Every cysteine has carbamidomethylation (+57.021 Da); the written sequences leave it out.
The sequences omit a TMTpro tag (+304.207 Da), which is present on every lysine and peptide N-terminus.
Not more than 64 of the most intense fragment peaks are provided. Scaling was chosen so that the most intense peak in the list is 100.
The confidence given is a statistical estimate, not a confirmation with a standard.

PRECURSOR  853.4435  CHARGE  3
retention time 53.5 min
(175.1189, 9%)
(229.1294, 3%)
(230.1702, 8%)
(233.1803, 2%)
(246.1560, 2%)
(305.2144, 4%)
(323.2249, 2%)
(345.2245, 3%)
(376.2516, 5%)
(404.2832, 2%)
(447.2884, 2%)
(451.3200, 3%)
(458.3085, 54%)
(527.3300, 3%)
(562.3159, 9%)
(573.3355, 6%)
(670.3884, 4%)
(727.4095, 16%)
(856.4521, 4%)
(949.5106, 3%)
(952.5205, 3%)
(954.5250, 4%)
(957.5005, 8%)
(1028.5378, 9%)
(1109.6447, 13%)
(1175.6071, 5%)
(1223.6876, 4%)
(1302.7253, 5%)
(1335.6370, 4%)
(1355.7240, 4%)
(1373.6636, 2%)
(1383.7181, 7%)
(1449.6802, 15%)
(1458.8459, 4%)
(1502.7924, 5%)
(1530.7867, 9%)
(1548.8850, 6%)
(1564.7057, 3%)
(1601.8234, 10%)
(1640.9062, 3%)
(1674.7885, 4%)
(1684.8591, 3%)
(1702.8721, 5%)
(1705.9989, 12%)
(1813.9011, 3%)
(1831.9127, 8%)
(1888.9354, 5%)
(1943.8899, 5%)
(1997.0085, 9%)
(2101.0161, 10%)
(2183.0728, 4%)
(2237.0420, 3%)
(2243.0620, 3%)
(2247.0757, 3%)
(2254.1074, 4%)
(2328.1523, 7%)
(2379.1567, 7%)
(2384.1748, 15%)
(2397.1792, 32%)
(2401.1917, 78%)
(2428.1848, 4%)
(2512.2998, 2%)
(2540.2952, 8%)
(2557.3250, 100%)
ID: AADKDNCFATEGPN[Deamidated]LVAR (prob. 99%)
Modifications: deamidation on N14 | Elemental formula: C97[13C]14H178N26[15N]4O36S | Matched intensity: 44% | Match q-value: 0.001 | Protein's organism: Rattus norvegicus | Observed mass: 2557.309 Da
Matched peaks: 175.1189 (y1) | 229.1294 (y2-17) | 246.1560 (y2) | 305.2144 (intact tag) | 345.2245 (y3) | 376.2516 (b1) | 447.2884 (b2) | 458.3085 (y4) | 562.3159 (b3) | 573.3355 (y5) | 670.3884 (y6) | 727.4095 (y7) | 856.4521 (y8) | 957.5005 (y9) | 1028.5378 (y10) | 1109.6447 (b5) | 1175.6071 (y11) | 1223.6876 (b6) | 1335.6370 (y12) | 1355.7240 (a7) | 1383.7181 (b7) | 1449.6802 (y13) | 1502.7924 (a8) | 1530.7867 (b8) | 1564.7057 (y14) | 1601.8234 (b9) | 1684.8591 (b10-18) | 1702.8721 (b10) | 1813.9011 (b11-18) | 1831.9127 (b11) | 1888.9354 (b12) | 1997.0085 (y15) | 2101.0161 (b14) | 2183.0728 (y17)

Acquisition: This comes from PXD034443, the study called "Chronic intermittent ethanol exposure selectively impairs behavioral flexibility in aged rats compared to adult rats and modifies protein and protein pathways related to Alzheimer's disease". The biological material was derived from Rattus norvegicus. Proteins were cut into peptides with trypsin. Instrument: Q Exactive HF.